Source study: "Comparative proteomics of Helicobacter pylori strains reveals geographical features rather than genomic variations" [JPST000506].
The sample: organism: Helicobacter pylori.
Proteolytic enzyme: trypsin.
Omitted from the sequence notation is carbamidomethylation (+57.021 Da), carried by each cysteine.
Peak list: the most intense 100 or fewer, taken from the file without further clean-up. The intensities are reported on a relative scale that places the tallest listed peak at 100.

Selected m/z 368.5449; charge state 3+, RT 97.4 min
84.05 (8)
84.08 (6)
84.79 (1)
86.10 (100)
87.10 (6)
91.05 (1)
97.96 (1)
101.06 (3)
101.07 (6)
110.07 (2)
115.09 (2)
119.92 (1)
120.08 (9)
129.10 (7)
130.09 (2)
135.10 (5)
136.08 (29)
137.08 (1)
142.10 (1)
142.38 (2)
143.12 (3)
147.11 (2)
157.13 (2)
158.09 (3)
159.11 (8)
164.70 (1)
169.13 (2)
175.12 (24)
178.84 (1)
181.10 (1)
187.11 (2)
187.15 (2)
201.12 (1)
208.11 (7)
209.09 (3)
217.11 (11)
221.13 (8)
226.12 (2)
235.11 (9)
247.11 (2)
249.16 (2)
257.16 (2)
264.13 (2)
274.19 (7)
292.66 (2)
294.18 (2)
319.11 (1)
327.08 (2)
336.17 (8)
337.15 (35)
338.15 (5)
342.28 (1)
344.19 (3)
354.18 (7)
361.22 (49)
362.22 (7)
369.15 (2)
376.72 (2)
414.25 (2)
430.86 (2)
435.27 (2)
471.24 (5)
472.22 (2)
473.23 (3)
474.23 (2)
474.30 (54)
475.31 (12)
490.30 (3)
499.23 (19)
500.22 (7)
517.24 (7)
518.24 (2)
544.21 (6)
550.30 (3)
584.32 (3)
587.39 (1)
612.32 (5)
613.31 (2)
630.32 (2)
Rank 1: QPQYIISVR (prob. 99%)
Formula: C50H82N14O14
Calculated mass: 1102.6135 Da
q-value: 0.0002
Protein match: Transcriptional regulatory protein ArsR (arsR, O24973)
Position in protein: 209-217
Protein's organism: Helicobacter pylori
Precursor neutral mass: 1102.613 Da
Residues whose order the peaks leave open: Q1-P2
Ions assigned: imm(Q-NH3) at 84.05; imm(L/I) at 86.10; imm(L/I)+i at 87.10; a1 at 101.07; imm(Y) at 136.08; imm(Y)+i at 137.08; y1-NH3 at 158.09; SV-CO internal at 159.11; y1 at 175.12; SV internal at 187.11; IS internal at 201.12; b2-H2O at 208.11; b2-NH3 at 209.09; b2 at 226.12; y2-NH3 at 257.16; y2 at 274.19; b3-H2O at 336.17; b3-NH3 at 337.15; b3-NH3+i at 338.15; y3-NH3 at 344.19; b3 at 354.18; y3 at 361.22; y3+i at 362.22; y4 at 474.30; y4+i at 475.31; b4-H2O at 499.23; b4 at 517.24; y5 at 587.39; b5-H2O at 612.32; b5 at 630.32